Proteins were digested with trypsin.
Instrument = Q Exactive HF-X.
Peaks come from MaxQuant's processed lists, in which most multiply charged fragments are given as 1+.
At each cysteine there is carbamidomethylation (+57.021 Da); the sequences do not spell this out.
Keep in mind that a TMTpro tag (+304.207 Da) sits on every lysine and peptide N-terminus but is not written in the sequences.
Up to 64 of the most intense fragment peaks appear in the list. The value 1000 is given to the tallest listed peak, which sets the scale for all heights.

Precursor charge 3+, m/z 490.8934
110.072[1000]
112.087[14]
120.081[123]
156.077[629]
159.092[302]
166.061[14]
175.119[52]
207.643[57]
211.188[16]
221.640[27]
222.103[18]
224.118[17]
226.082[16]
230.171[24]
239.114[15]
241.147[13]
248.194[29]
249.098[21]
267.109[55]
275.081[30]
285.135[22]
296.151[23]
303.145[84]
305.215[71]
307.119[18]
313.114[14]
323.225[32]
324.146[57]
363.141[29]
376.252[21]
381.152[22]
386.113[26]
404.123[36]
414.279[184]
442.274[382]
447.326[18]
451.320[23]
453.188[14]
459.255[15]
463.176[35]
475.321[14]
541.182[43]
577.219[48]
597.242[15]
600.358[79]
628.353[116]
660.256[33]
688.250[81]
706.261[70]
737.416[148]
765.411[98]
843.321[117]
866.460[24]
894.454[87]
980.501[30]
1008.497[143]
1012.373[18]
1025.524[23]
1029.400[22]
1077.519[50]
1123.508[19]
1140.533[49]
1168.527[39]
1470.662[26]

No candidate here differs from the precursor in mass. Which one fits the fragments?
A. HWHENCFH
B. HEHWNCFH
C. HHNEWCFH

Option A: HWHENCFH.

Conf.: confident
Interpreted peaks:
imm H	110.072
imm F	120.081
y1	156.077
imm W	159.092
b1(2+)	221.640
int. HE-CO	239.114
int. HE-H2O	249.098
int. HE	267.109
int. NC	275.081
y2-H2O	285.135
int. WH-CO	296.151
y2	303.145
whole tag	305.215
int. WH	324.146
int. HEN-H2O	363.141
int. HEN	381.152
int. ENC-H2O	386.113
int. ENC	404.123
a1	414.279
b1	442.274
int. WHE	453.188
y3	463.176
int. HENC	541.182
y4	577.219
a2	600.358
b2	628.353
y5-H2O	688.250
y5	706.261
a3	737.416
b3	765.411
y6	843.321
a4	866.460
b4	894.454
a5	980.501
b5	1008.497
y7-NH3	1012.373
y7	1029.400
a6	1140.533
b6	1168.527
precursor	1470.662